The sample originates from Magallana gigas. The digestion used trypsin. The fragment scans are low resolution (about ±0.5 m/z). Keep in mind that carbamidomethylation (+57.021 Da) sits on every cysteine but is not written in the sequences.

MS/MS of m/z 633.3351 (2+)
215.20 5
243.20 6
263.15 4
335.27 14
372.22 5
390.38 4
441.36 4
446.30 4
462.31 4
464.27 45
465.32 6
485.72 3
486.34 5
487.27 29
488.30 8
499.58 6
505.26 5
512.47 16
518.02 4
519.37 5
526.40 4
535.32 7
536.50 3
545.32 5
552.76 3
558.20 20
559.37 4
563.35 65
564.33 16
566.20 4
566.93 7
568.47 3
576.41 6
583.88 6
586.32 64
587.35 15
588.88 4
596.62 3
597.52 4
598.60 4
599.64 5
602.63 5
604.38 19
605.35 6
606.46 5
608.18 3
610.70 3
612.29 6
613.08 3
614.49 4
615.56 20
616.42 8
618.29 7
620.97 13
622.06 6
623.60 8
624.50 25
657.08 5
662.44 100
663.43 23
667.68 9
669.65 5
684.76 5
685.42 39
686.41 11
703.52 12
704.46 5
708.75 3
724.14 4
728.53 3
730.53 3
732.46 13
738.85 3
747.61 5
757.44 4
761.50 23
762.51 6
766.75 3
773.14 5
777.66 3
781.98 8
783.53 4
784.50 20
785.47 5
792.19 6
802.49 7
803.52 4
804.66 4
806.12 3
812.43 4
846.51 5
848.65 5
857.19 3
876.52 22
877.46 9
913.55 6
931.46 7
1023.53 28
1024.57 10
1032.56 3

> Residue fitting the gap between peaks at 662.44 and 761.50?
Observed difference: 99.06. Matching residue: valine (V). Residue mass: 99.07.

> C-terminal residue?
Lysine, written K.

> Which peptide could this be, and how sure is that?
ELFDVVVESTK
Reliability: 99%

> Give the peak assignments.
662.44,y(6)
563.35,y(5)
586.32,b(5)-H2O
464.27,y(4)
685.42,b(6)-H2O
487.27,b(4)-H2O
1023.53,y(9)
624.50,p-H2O²⁺
663.43,y(6) M+1
761.50,y(7)
876.52,y(8)
784.50,b(7)-H2O
604.38,b(5)
564.33,y(5) M+1
512.47,y(9)²⁺
587.35,b(5)-H2O M+1
335.27,y(3)
703.52,b(6)
686.41,b(6)-H2O M+1
1024.57,y(9) M+1
877.46,y(8) M+1
488.30,b(4)-H2O M+1
931.46,b(8)
802.49,b(7)
913.55,b(8)-H2O
762.51,y(7) M+1
465.32,y(4) M+1
605.35,b(5) M+1
243.20,b(2)
505.26,b(4)
215.20,a(2)
372.22,b(3)-H2O
785.47,b(7)-H2O M+1
704.46,b(6) M+1
545.32,y(5)-H2O
803.52,b(7) M+1
446.30,y(4)-H2O

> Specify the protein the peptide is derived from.
Acyl-CoA dehydrogenase family member 10 (CGI_10016329, K1PQB4), residues 139 to 149; it is shared, with other genes numbering 2.

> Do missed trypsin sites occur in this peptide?
There are none.

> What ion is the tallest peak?
m/z 662.44 is labelled y(6), which refers to the last 6 residues (VVESTK), charge 1+.

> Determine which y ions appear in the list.
y3, y4, y5, y6, y7, y8 and y9.